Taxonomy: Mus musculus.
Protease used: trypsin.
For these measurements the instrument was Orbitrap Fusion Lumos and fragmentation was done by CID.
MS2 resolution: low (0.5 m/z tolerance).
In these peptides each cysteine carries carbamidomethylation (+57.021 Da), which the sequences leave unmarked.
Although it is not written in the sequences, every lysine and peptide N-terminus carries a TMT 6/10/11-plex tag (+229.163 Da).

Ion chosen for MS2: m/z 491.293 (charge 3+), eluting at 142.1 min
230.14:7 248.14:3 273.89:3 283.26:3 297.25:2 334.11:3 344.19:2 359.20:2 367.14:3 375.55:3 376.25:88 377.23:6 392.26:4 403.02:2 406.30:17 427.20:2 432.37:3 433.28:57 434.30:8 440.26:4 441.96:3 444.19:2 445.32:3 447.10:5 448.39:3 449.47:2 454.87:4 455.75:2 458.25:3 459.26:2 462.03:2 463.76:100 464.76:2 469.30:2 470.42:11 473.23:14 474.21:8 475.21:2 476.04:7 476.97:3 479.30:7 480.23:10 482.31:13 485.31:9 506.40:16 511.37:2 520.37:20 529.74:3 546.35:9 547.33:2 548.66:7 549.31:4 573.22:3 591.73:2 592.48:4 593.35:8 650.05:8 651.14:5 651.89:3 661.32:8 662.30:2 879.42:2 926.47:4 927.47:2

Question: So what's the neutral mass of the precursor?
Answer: Computed: 1470.857 Da. Method: (m/z − 1.00728) × 3.

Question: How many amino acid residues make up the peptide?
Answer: It has 8 residues.

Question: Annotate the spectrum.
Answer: 376.25 is y1, 433.28 is y2, 546.35 is y3, 661.32 is y4, 879.42 is y5, 440.26 is y5++, 367.14 is b1, 480.23 is b2, 593.35 is b3, 406.30 is b4++, 926.47 is b5, 463.76 is b5++, 520.37 is b6++, 359.20 is y1-NH3, 485.31 is precursor-H2O+++, 377.23 is y1 13C, 434.30 is y2 13C, 547.33 is y3 13C, 662.30 is y4 13C, 927.47 is b5 13C

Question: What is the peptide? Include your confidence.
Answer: HLLW[+31.9898]DLGK
Match probability: 0.90

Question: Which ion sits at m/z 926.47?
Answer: Ion: b5. m/z: 926.47. Corresponds to the first 5 residues (HLLWD), charge 1+.

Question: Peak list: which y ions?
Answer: y1, y2, y3, y4 and y5.

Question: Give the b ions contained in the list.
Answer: b1, b2, b3, b4, b5 and b6.